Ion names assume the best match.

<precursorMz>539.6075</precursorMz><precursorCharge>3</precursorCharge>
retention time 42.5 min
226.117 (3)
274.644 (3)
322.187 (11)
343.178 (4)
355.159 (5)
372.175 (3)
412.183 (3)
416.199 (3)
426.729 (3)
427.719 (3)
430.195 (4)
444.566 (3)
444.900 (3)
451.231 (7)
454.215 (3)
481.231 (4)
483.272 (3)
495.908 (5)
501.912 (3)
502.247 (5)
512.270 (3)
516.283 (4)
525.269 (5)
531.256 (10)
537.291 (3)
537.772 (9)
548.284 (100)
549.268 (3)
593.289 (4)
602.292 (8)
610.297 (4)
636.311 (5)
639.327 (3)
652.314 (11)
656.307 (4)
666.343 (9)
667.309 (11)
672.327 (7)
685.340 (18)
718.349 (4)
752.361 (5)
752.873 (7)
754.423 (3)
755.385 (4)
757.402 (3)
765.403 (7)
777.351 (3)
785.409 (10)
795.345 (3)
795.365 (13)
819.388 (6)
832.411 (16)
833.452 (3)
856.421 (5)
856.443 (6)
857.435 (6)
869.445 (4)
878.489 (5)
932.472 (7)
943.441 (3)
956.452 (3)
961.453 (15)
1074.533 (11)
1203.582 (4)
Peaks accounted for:
226.117: y3++
274.644: y4++
322.187: y2+
343.178: y5++
372.175: int(EIE)
430.195: int(GDKE)
444.566: y10+++
444.900: y10+++ 13C
451.231: y3+
481.231: y7++
501.912: y12+++
502.247: y12+++ 13C
525.269: b5-H2O+
531.256: y4-NH3+
537.772: y8++
548.284: y4+
593.289: y9-H2O++
602.292: y9++
639.327: b6-NH3+
666.343: y10++
685.340: y5+
752.361: y12++
785.409: b7+
832.411: y6+
932.472: b8+
943.441: y7-H2O+
961.453: y7+
1074.533: y8+
1203.582: y9+
Peptide: LGDKEIEFHPEFR (0.99)
Elemental formula: C74H109N19O22
Calculated monoisotopic mass: 1615.7995 Da
Precursor mass error: +0.8 ppm
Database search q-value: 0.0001
Neutral mass: 1615.801 Da
Residues the ladder does not order: G2-D3, F12-R13

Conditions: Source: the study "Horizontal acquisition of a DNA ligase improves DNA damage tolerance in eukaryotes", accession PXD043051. The sample derives from Adineta vaga. Sample details: material: whole animal soluble protein extract. Protein digestion was performed with trypsin. For these measurements the instrument was timsTOF Pro.